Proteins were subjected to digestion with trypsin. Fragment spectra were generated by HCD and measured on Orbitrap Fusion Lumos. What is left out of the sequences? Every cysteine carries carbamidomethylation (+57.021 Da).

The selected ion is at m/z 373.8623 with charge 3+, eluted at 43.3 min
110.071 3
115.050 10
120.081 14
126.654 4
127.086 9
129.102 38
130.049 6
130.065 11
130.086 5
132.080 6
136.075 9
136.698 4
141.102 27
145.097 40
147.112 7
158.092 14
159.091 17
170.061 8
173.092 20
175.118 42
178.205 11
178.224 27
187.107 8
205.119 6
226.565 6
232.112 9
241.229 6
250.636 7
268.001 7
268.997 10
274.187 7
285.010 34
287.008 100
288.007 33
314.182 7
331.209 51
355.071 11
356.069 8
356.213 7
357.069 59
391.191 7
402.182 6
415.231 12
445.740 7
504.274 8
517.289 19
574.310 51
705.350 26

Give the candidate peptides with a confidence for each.
TAK(+114.04)MGWGVR [confident]

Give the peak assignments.
- a_2, 145.097
- y_1-NH3, 158.092
- Imm-W, 159.091
- b_2, 173.092
- y_1, 175.118
- y_4-NH3++, 250.636
- y_2, 274.187
- y_3-NH3, 314.182
- y_3, 331.209
- b_3, 415.231
- y_4, 517.289
- y_5, 574.310
- y_6, 705.350

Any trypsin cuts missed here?
None were missed.

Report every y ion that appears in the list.
y1, y2, y3, y4, y5 and y6.